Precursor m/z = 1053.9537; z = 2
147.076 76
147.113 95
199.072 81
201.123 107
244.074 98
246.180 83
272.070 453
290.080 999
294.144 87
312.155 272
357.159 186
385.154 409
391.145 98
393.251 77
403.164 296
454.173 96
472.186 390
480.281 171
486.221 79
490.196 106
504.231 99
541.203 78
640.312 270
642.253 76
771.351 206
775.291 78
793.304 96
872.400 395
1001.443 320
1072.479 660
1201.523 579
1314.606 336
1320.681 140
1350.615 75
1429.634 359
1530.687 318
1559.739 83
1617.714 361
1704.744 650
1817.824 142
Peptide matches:
1. EC[+57.0215]ISSTDLEAETMC[+57.0215]SFVK (99%)
Chemical formula: C86H139N21O34S3; Precursor mass error: -1.3 ppm; Intensity explained: 84%; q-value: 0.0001; Organism: Psylliodes chrysocephalus; Stretches of unproven order: E1-C2
Fragment assignments: 147.113 y(1) | 201.123 internal IS | 246.180 y(2) | 272.070 b(2)-H2O | 290.080 b(2) | 385.154 b(3)-H2O | 391.145 internal SSTD | 393.251 y(3) | 403.164 b(3) | 472.186 b(4)-H2O | 480.281 y(4) | 490.196 b(4) | 640.312 y(5) | 771.351 y(6) | 775.291 b(7)-H2O | 793.304 b(7) | 872.400 y(7) | 1001.443 y(8) | 1072.479 y(9) | 1201.523 y(10) | 1314.606 y(11) | 1429.634 y(12) | 1530.687 y(13) | 1617.714 y(14) | 1704.744 y(15) | 1817.824 y(16)

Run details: Taxonomy: Psylliodes chrysocephalus. Sample details: material: whole body, adult females (pool of 4). Digested with trypsin. The fragmentation method was HCD, and the measurements were made on Q Exactive.